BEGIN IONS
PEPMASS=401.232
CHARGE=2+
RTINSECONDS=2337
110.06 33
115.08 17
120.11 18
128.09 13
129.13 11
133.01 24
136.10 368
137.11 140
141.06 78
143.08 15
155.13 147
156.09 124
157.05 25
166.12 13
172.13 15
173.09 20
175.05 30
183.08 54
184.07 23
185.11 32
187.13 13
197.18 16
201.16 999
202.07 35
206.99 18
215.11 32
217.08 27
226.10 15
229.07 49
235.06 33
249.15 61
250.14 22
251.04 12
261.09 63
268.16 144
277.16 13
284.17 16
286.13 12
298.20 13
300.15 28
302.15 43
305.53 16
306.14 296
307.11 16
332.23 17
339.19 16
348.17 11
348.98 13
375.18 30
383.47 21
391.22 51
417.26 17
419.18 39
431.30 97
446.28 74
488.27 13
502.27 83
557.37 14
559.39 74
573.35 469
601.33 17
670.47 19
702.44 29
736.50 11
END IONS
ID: VTLADFK(+8.01)
Certainty: 95%
PTMs: a heavy SILAC label on K7; Theoretical neutral mass: 800.4524 Da; Share of listed intensity explained: 30%
Peak labels: 155.13 y1; 183.08 b2-H2O; 201.16 b2; 302.15 y2; 702.44 y6

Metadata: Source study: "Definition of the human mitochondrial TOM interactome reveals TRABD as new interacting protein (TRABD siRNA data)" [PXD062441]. The sample was sourced from Homo sapiens. SILAC-labelled HEK293 Flp-In T-REx cells, siRNA knockdown for 72 h, equal lysate amounts mixed, urea lysis, reduction/alkylation, tryptic in-solution digestion; Vanquish Neo UHPLC coupled to Orbitrap Ascend Tribrid. Experimental condition: strain: HEK293 Flp-In T-REx; material: whole cell lysate; medium: SILAC DMEM high glucose with 10% dialyzed FBS; time: 72 h after siRNA transfection; silac mix: TRABD siRNA versus non-targeting siRNA. The protein sample was treated with trypsin for digestion. Fragmentation: HCD; instrument: Orbitrap Ascend. Expect fragment mass errors of up to 0.5 m/z.